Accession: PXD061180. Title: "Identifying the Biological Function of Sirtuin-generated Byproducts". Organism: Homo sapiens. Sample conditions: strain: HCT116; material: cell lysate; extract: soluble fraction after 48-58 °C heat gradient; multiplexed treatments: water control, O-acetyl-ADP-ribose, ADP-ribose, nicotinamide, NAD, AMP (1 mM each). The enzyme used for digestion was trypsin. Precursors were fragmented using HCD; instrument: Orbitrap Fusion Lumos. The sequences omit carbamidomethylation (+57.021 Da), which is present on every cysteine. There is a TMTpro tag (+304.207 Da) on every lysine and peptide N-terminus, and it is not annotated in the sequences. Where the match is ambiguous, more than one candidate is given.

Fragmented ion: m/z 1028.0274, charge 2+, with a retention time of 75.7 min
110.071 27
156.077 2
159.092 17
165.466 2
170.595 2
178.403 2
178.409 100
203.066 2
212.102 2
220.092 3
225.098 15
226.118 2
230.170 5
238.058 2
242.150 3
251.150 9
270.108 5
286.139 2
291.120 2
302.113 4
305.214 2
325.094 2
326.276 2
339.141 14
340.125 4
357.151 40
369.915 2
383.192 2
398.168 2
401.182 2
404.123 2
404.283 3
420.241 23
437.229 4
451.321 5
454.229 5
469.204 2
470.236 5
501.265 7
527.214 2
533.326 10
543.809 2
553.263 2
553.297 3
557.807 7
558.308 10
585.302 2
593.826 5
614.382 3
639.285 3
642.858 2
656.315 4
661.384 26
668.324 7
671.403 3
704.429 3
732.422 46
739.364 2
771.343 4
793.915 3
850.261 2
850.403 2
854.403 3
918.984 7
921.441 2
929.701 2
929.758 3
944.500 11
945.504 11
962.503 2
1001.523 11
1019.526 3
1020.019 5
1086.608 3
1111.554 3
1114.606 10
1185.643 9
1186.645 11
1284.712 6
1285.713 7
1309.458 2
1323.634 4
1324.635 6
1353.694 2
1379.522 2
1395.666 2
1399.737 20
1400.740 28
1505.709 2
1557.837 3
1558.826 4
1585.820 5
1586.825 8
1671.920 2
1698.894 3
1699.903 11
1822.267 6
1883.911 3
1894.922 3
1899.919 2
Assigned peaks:
y2: 220.092
y3: 357.151
y4: 470.236
y5: 656.315
y6: 771.343
y10: 1111.554
y12: 1323.634
b1: 420.241
b2: 533.326
b3: 661.384
b4: 732.422
b6: 944.500
b7: 1001.523
b8: 1114.606
b9: 1185.643
b10: 1284.712
b11: 1399.737
b12: 1585.820
b13: 1698.894
y2-NH3: 203.066
y3-H2O: 339.141
y3-NH3: 340.125
y5-NH3: 639.285
y14-NH3: 1505.709
a4: 704.429
a8: 1086.608
int(HS): 225.098
int(IQ): 242.150
int(IH): 251.150
int(PDG): 270.108
int(DGL): 286.139
int(DW): 302.113
int(PDGL): 383.192
int(VDW): 401.182
int(WIH): 437.229
int(PDGLA): 454.229
int(PDGLAV): 553.297
H immonium: 110.071
W immonium: 159.092
tag ion: 305.214
b6 M+1: 945.504
b9 M+1: 1186.645
b10 M+1: 1285.713
y12 M+1: 1324.635
b11 M+1: 1400.740
b12 M+1: 1586.825
Candidate peptides:
#1 DIQAPDGLAVDWIHSN (very strong)
Molecular formula: C85[13C]7H140N22[15N]2O29 | Error: +0.4 ppm | Intensity explained: 62% | Cleavages seen: 13 of 15 | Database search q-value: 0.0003 | Taxon: Homo sapiens | Order not fixed by the main ion series: P5-D6, S15-N16